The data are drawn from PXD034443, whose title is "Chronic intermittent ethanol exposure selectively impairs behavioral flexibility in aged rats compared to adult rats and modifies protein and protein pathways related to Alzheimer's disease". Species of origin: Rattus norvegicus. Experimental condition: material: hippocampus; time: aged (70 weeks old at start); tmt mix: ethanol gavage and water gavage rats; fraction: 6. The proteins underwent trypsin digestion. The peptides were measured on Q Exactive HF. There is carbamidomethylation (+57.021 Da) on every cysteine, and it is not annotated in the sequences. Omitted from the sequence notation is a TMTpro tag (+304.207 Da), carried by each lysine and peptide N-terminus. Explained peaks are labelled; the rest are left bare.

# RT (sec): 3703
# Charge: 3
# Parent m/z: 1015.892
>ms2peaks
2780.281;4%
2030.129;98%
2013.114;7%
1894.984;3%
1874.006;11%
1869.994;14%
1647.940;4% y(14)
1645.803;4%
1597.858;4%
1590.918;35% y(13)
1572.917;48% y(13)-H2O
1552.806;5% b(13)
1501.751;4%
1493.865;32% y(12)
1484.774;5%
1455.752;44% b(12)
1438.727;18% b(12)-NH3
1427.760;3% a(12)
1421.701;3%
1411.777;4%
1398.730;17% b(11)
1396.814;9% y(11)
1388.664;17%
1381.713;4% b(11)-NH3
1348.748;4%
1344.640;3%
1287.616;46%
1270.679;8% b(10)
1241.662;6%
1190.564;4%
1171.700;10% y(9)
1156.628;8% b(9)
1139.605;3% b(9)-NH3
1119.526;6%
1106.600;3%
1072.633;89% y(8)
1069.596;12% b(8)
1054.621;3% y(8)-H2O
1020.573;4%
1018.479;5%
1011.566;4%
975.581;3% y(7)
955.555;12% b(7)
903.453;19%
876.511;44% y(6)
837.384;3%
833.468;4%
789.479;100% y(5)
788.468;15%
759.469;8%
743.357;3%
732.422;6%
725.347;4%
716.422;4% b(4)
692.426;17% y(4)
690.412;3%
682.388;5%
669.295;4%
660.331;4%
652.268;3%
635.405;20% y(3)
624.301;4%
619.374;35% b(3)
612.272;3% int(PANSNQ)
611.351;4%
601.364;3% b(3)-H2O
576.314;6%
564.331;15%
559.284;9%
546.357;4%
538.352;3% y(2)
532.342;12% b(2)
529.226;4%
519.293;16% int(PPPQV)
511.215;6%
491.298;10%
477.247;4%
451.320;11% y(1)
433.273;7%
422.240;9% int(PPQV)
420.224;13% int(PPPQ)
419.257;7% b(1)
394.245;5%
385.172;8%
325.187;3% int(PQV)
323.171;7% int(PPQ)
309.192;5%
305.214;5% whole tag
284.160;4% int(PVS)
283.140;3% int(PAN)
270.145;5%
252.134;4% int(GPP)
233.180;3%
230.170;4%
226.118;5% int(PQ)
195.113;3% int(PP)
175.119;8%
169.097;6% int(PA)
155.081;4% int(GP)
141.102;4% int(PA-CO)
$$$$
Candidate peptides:
  NLSPAPANSNQGPPPQVPVSPGPSK (confidence 99%)
Modified residues: only the fixed ones
Molecular formula: C122[13C]14H219N33[15N]4O41
Theoretical neutral mass: 3044.6540 Da
Explained intensity: 61%
Cleavages seen: 21 of 24